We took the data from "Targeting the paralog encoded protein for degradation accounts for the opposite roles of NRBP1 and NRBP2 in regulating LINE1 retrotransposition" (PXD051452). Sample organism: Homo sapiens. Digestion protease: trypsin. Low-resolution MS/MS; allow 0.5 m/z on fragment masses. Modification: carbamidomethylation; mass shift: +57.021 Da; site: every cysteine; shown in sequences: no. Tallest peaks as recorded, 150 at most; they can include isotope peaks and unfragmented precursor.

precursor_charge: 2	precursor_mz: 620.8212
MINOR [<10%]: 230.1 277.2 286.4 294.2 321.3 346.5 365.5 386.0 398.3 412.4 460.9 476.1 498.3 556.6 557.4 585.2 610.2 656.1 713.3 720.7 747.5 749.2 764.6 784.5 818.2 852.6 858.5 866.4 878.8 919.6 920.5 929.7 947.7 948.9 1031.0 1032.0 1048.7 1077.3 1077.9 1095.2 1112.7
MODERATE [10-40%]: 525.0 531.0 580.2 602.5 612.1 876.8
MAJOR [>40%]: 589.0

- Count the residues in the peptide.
  The peptide is 10 residues long.

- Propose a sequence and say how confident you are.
  - ERLSVYQAM(+15.99)K - highly likely

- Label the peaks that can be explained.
  286.4 -> b2, 294.2 -> y2, 365.5 -> y3, 556.6 -> y9++, 612.1 -> precursor-H2O++, 858.5 -> b7-H2O, 876.8 -> b7, 919.6 -> a8, 947.7 -> b8

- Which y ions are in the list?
  y2, y3 and y9.

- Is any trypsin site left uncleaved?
  The count is 1, after R2.

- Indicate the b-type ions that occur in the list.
  b2, b7 and b8.